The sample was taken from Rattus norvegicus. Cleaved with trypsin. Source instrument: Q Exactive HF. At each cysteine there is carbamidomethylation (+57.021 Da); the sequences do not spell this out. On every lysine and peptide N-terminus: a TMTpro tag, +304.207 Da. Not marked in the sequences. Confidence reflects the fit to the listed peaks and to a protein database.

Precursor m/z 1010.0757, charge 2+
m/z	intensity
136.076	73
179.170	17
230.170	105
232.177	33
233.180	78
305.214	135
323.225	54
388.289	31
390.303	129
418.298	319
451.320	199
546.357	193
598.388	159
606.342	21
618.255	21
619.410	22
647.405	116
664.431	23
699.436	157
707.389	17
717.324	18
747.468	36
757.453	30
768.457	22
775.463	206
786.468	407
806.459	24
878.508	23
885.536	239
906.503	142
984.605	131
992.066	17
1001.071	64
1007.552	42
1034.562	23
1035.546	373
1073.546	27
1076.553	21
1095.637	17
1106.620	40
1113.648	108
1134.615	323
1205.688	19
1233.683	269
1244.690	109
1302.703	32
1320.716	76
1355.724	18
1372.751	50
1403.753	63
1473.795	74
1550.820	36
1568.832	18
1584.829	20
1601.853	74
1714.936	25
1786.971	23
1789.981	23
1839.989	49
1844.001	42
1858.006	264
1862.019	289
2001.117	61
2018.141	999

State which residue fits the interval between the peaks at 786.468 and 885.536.
gap=99.068; residue=valine (V); residue mass=99.068

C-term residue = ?
K, lysine.

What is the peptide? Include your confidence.
IQTQMEVVSTFK, almost certain

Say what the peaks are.
tag ion at 305.214 | a1 at 390.303 | b1 at 418.298 | y1 at 451.320 | b2 at 546.357 | y2 at 598.388 | a3 at 619.410 | b3 at 647.405 | y3 at 699.436 | a4 at 747.468 | b4-H2O at 757.453 | y4-H2O at 768.457 | b4 at 775.463 | y4 at 786.468 | a5 at 878.508 | y5 at 885.536 | b5 at 906.503 | y6 at 984.605 | parent-H2O^2 at 1001.071 | a6 at 1007.552 | b6 at 1035.546 | y7-H2O at 1095.637 | a7 at 1106.620 | y7 at 1113.648 | b7 at 1134.615 | a8 at 1205.688 | b8 at 1233.683 | y8 at 1244.690 | b9-H2O at 1302.703 | b9 at 1320.716 | y9-NH3 at 1355.724 | y9 at 1372.751 | b10-H2O at 1403.753 | y10 at 1473.795 | b11-H2O at 1550.820 | b11 at 1568.832 | y11-NH3 at 1584.829 | y11 at 1601.853

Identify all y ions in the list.
y1, y2, y3, y4, y5, y6, y7, y8, y9, y10 and y11.

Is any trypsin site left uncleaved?
No missed sites.

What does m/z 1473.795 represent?
For m/z 1473.795, the assignment is y10: the last 10 residues (TQMEVVSTFK), charge 1+.